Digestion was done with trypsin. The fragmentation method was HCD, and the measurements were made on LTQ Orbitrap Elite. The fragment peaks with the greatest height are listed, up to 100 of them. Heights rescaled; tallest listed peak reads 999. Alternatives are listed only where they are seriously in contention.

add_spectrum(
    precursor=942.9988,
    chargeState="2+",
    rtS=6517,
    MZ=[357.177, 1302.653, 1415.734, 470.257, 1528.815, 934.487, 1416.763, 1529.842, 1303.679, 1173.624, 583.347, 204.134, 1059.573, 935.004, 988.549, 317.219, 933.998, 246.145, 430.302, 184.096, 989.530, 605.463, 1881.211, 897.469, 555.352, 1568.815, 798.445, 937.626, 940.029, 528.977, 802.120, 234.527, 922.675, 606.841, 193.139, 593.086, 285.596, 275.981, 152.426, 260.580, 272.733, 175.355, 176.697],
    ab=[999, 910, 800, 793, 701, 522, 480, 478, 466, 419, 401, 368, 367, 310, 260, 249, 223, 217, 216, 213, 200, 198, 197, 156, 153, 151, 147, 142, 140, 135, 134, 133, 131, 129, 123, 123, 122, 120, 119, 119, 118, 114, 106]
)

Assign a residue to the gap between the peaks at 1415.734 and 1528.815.
Gap of 113.081 observed, consistent with residue mass 113.084 for leucine or isoleucine (L/I).

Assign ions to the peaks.
204.134 (y2), 317.219 (y3), 430.302 (y4), 988.549 (y10), 1059.573 (y11), 1173.624 (y12), 1302.653 (y13), 1415.734 (y14), 1528.815 (y15), 357.177 (b2), 470.257 (b3), 583.347 (b4), 897.469 (b7), 555.352 (a4), 933.998 (precursor-H2O^2), 934.487 (precursor-NH3^2)

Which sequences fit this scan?
#1 K[Succinyl]QIIENAGEEGSVIIGK 0.90

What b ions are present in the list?
b2, b3, b4 and b7.

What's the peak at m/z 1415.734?
m/z 1415.734 is y14: the last 14 residues (IENAGEEGSVIIGK), charge 1+.

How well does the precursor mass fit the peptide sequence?
theoretical_mz=942.9993; error=-0.5 ppm.